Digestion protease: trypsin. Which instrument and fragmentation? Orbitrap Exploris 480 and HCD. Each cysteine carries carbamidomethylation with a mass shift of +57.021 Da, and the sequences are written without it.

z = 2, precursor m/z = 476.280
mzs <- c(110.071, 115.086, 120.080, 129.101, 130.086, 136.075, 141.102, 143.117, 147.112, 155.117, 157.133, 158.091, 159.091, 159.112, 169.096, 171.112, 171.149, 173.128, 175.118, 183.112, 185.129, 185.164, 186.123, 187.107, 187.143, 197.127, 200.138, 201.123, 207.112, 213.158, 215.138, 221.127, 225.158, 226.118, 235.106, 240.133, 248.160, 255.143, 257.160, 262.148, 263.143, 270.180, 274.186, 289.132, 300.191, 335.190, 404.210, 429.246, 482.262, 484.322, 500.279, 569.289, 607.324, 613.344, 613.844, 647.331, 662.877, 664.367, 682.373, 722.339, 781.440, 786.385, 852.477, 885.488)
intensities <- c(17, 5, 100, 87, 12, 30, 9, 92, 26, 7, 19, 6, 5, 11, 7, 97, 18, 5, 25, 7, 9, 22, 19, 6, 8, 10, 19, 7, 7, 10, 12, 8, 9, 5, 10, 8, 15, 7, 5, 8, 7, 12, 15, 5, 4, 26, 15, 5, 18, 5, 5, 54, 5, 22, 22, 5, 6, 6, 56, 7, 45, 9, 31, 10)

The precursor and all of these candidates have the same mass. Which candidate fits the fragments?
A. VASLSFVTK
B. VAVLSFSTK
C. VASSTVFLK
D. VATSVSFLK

B, that is, VAVLSFSTK. How many b and y ions does each candidate match? 5 for A, 10 for B, 4 for C and 4 for D.

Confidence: very strong, 99%
Matched peaks: 120.08 [immonium F]; 129.10 [y1-H2O]; 130.09 [y1-NH3]; 143.12 [a2]; 147.11 [y1]; 171.11 [b2]; 173.13 [internal-LS-CO]; 183.11 [internal-LS-H2O]; 185.16 [internal-VL-CO]; 201.12 [internal-LS]; 207.11 [internal-SF-CO]; 213.16 [internal-VL]; 235.11 [internal-SF]; 248.16 [y2]; 270.18 [b3]; 300.19 [internal-VLS]; 335.19 [y3]; 482.26 [y4]; 569.29 [y5]; 664.37 [y6-H2O]; 682.37 [y6]; 781.44 [y7]; 852.48 [y8]